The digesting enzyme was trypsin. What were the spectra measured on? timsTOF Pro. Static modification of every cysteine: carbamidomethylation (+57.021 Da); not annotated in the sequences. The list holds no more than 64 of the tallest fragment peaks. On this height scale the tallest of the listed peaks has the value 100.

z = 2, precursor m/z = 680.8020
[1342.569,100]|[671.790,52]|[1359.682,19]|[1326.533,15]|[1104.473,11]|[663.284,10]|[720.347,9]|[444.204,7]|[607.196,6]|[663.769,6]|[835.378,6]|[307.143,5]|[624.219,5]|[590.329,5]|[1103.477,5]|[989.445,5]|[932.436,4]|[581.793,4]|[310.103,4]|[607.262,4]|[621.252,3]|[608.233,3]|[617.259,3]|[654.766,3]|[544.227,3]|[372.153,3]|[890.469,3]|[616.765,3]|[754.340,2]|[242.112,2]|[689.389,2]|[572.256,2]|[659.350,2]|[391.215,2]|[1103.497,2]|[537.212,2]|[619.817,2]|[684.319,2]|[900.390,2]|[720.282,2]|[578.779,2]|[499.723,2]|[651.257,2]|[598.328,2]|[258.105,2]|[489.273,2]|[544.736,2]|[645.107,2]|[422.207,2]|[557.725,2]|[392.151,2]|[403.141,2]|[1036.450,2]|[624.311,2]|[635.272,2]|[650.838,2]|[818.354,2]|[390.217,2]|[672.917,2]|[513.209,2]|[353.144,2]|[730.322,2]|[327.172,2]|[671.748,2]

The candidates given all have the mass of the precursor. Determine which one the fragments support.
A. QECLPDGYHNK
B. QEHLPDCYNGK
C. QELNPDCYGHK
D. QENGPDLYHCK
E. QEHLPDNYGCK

D, namely QENGPDLYHCK.

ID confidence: confident, 99%
Assignments: y2 at 307.143 | y3 at 444.204 | y4 at 607.262 | y5 at 720.347 | y6 at 835.378 | y7 at 932.436 | y8 at 989.445 | y9 at 1103.497 | y10²⁺ at 616.765 | b2 at 258.105 | b3 at 372.153 | b7 at 754.340 | y6-NH3 at 818.354 | b6-NH3 at 624.219 | b8-NH3 at 900.390 | b9-H2O at 1036.450 | precursor-H2O²⁺ at 671.790